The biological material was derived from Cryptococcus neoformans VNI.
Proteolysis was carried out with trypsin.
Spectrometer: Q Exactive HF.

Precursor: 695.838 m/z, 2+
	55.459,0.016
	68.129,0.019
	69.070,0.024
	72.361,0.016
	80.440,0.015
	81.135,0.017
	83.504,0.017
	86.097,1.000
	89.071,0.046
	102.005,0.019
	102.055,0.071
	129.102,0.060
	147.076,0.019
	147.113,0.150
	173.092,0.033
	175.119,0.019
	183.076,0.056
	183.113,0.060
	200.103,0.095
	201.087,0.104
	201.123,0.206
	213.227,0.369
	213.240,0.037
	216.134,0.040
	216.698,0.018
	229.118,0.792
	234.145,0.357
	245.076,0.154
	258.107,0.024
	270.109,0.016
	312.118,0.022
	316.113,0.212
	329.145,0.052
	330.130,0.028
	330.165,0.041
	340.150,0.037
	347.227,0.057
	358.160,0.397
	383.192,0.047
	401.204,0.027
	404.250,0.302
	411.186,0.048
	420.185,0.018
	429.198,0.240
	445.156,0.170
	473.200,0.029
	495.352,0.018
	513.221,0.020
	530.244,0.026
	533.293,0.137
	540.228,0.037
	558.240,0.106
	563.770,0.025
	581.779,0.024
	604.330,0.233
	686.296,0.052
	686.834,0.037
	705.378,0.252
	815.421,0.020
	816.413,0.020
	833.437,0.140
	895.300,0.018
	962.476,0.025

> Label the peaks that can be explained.
* 147.11 = y1 +K
* 234.15 = y2 +S
* 347.23 = y3 +L
* 404.25 = y4 +G
* 533.29 = y5 +E
* 604.33 = y6 +A
* 705.38 = y7 +T
* 833.44 = y8 +Q
* 962.48 = y9 +E
* 581.78 = y11^2+ +EA
* 229.12 = b2 +ID
* 358.16 = b3 +E
* 429.20 = b4 +A
* 558.24 = b5 +E
* 686.30 = b6 +Q
* 129.10 = y1-18
* 216.13 = y2-18
* 815.42 = y8-18
* 816.41 = y8-17
* 340.15 = b3-18
* 411.19 = b4-18
* 540.23 = b5-18
* 201.12 = a2
* 330.17 = a3
* 401.20 = a4
* 530.24 = a5
* 686.83 = precursor-18^2+
* 173.09 = TA internal
* 183.08 = EA-18 internal
* 201.09 = EA internal
* 245.08 = DE internal
* 258.11 = EQ internal
* 312.12 = EAE-18 internal
* 316.11 = DEA internal
* 329.15 = AEQ internal
* 330.13 = EAE internal
* 445.16 = DEAE internal
* 86.10 = L/I immonium
* 102.06 = E immonium

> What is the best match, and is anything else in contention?
IDEAEQTAEGLSK
Certainty: confident, 99%
Close rivals: none close

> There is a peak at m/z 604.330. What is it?
m/z 604.330: y6, the last 6 residues (AEGLSK), charge 1+.

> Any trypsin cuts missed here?
It has none.

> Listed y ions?
y1, y2, y3, y4, y5, y6, y7, y8, y9 and y11.

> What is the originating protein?
Short-chain dehydrogenase (CNAG_02751, J9VKJ7), residues 124 to 136.